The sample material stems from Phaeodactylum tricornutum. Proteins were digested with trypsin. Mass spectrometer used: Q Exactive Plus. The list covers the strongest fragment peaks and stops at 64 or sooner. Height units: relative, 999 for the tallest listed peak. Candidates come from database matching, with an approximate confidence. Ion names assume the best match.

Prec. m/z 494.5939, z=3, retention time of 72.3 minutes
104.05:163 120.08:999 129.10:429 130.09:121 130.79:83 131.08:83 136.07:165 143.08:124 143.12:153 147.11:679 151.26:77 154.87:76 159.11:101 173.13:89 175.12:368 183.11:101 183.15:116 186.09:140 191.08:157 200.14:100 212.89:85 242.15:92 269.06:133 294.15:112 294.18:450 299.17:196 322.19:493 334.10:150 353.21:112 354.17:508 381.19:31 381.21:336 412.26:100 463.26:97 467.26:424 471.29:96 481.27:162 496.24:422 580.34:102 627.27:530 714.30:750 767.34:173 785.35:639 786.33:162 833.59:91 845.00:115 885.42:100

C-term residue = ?
That is lysine (K).

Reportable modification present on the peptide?
No modifications to list.

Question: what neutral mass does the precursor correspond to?
Take the m/z, subtract 1.00728, multiply what remains by 3, and you get 1480.760 Da.

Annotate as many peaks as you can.
104.05 (imm. M), 120.08 (imm. F), 129.10 (y1-H2O), 130.09 (y1-NH3), 147.11 (y1), 186.09 (b2), 294.18 (y2), 299.17 (b3), 334.10 (int(SMD)), 381.21 (y3), 412.26 (b4), 481.27 (b5-H2O), 496.24 (y4), 580.34 (b6-H2O), 627.27 (y5), 714.30 (y6), 767.34 (y7-H2O), 785.35 (y7)

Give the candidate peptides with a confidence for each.
QGLLSVVASMDSFK - 0.99

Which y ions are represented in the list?
y1, y2, y3, y4, y5, y6 and y7.